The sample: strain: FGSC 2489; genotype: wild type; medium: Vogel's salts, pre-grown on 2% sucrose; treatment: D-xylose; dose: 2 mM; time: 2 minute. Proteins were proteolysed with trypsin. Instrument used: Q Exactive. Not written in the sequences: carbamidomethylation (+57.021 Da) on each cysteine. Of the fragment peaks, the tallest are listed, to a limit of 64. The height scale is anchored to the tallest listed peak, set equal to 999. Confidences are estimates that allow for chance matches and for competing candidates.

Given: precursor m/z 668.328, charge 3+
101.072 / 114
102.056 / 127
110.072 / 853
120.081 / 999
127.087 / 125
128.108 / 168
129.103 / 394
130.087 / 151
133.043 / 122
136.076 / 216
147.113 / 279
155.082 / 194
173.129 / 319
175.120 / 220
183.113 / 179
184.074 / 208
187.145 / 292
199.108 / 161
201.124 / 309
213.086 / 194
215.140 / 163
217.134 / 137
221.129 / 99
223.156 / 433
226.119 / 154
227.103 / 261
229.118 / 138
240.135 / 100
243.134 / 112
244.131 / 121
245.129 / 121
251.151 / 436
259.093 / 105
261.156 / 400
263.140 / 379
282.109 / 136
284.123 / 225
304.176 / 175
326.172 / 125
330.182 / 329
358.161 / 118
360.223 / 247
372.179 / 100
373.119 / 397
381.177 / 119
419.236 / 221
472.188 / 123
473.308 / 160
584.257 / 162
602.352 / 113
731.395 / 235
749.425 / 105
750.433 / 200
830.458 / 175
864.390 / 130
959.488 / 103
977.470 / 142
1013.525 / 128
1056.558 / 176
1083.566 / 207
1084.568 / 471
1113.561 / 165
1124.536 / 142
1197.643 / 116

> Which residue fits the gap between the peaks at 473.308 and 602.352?
With a residue mass of 129.043, glutamate (E) matches the gap of 129.044.

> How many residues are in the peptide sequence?
Peptide length = 18 residues.

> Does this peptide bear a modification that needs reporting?
No, there is none to report.

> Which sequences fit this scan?
* VTFAPDCVGPEVEEIVNK (confidence 99%)

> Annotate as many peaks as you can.
120.081 → imm. F
261.156 → y2+
373.119 → internal PDC
129.103 → y1-H2O+
330.182 → b3-H2O+
173.129 → a2+
201.124 → b2+
147.113 → y1+
360.223 → y3+
731.395 → y6+
284.123 → internal APD
183.113 → b2-H2O+
1056.558 → y9+
830.458 → y7+
584.257 → internal PEVEE
473.308 → y4+
130.087 → y1-NH3+
102.056 → imm. E
326.172 → internal PEV
472.188 → internal PDCV
133.043 → imm. C(cam)
244.131 → y2-NH3+
358.161 → internal EVE
602.352 → y5+
372.179 → internal EEI

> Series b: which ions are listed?
b2.